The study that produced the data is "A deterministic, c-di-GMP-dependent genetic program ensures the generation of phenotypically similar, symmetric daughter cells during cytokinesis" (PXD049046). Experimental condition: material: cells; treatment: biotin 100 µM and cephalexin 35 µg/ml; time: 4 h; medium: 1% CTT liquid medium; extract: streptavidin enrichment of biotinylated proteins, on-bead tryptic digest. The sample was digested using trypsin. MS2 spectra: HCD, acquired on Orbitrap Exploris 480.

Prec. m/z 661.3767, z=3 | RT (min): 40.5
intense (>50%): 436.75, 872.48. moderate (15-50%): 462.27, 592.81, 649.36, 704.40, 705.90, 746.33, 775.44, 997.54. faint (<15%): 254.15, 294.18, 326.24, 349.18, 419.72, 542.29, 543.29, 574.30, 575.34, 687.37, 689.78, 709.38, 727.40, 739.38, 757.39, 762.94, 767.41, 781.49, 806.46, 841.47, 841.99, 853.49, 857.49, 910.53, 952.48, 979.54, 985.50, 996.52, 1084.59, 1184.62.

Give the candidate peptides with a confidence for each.
  LLVLGGDLESIPAELISSR, secure

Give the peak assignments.
349.18 → y3
462.27 → y4
575.34 → y5
704.40 → y6
775.44 → y7
872.48 → y8
436.75 → y8^2+
326.24 → b3
781.49 → b8
910.53 → b9
687.37 → y6-NH3
1184.62 → y11-NH3
592.81 → y11-NH3^2+
649.36 → y12-NH3^2+
979.54 → b10-H2O

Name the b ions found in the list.
b3, b8 and b9.

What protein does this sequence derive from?
Mutant NtrC-like activator (Q6VMT6), residues 431 to 449 (not unique: other genes encoding it, 1).